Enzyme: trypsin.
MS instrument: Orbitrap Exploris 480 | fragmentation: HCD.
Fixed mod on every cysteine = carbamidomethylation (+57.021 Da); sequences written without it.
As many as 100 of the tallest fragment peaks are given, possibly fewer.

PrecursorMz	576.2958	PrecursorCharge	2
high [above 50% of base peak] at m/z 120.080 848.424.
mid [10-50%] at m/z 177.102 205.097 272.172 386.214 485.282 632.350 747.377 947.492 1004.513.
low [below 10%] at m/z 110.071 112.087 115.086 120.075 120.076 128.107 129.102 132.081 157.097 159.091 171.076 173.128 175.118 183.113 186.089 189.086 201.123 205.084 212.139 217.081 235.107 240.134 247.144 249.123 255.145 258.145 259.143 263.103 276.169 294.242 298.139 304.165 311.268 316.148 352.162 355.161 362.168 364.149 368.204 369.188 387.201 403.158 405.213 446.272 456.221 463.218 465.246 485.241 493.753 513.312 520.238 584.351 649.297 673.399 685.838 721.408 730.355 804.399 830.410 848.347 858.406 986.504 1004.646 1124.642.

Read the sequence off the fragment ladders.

The precursor m/z of 576.2958 at charge 2+ translates to a neutral mass of 1150.577 Da.

From a start of water plus a proton (19.018), the y ions read from the C-terminal end:
y1 175.118: +156.100 = R
y2 272.172: +97.054 = P
y3 386.214: +114.042 = N
y4 485.282: +99.068 = V
y5 632.350: +147.068 = F
y6 747.377: +115.027 = D
y7 848.424: +101.047 = T
y8 947.492: +99.068 = V
y9 1004.513: +57.021 = G
What is left from the last y ion to MH+: 147.07 = F

b series | from N-terminus | start H+ (1.007):
b2 205.097: +204.090 = a gap that fits F + G (order open)
b3 304.165: +99.068 = V
b4 405.213: +101.048 = T
b5 520.238: +115.025 = D

The spectrum matches FGVTDFVNPR, whose calculated mass is 1150.577 Da.

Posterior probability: 0.99
Fragment matches: y(1) +R = 175.118; y(2) +P = 272.172; y(3) +N = 386.214; y(4) +V = 485.282; y(5) +F = 632.350; y(6) +D = 747.377; y(7) +T = 848.424; y(8) +V = 947.492; y(9) +G = 1004.513; b(2) +FG = 205.097; b(3) +V = 304.165; b(4) +T = 405.213; b(5) +D = 520.238; y(2)-NH3 = 255.145; y(3)-H2O = 368.204; y(3)-NH3 = 369.188; y(6)-NH3 = 730.355; y(7)-H2O = 830.410; y(8)-H2O^2 = 465.246; y(9)-H2O = 986.504; y(9)-H2O^2 = 493.753; b(4)-H2O = 387.201; b(6)-H2O = 649.297; a(2) = 177.102; a(3) = 276.169; internal-GV-CO = 129.102; internal-GV = 157.097; internal-VT-CO = 173.128; internal-VT-H2O = 183.113; internal-TD-CO = 189.086; internal-VT = 201.123; internal-TD = 217.081; internal-DF-CO = 235.107; internal-GVT-H2O = 240.134; internal-FV = 247.144; internal-GVT = 258.145; internal-DF = 263.103; internal-VTD-H2O = 298.139; internal-VTD = 316.148; internal-DFV = 362.168; internal-TDF = 364.149; internal-VTDF = 463.218; imm R-NH3 = 112.087; imm F = 120.080